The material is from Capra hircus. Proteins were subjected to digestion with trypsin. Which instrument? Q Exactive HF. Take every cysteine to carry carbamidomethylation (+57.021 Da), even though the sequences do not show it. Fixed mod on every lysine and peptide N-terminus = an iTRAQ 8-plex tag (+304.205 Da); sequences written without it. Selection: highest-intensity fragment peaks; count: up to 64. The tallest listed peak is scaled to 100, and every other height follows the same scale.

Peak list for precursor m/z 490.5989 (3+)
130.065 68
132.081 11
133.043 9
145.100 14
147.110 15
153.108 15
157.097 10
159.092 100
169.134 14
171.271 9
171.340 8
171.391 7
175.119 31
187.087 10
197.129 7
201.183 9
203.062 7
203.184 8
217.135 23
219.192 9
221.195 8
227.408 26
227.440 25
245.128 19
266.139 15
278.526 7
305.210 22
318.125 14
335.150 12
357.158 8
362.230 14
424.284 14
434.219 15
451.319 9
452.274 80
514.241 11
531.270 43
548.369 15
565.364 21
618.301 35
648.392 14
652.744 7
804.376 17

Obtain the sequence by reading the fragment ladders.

A precursor at m/z 490.5989 with charge 3+ means a neutral mass of 1468.775 Da.

y ions, from the C-terminus, starting at water plus a proton (19.018):
y1 175.119: +156.101 = R
y2 335.150: +160.031 = C(+57.02)
y3 434.219: +99.069 = V
y4 531.270: +97.051 = P
y5 618.301: +87.031 = S
y6 804.376: +186.075 = W
Remaining mass between the last y ion and MH+: 665.41 = an unassigned stretch

b series, N-terminal end first, starting from the mass of a proton (1.007):
b1 452.274: +451.267 = F with the terminal +304.21
b2 565.364: +113.090 = L/I

b 565.364 plus y 804.376 differs from the neutral mass plus two protons by 101.05 = T

This spectrum was matched to FITWSPVCR, which has a computed mass of 1468.780 Da. Telling L from I takes more than these masses.

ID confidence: near certain
Fragment annotation: 175.12 = y1 +R | 335.15 = y2 +C | 434.22 = y3 +V | 531.27 = y4 +P | 266.14 = y4^2 | 618.30 = y5 +S | 804.38 = y6 +W | 452.27 = b1 +F | 565.36 = b2 +I | 318.13 = y2-17 | 514.24 = y4-17 | 648.39 = b3-18 | 424.28 = a1 | 169.13 = internal PV-28 | 197.13 = internal PV | 357.16 = internal PVC | 133.04 = Imm-C(cam) | 159.09 = Imm-W | 305.21 = tag ion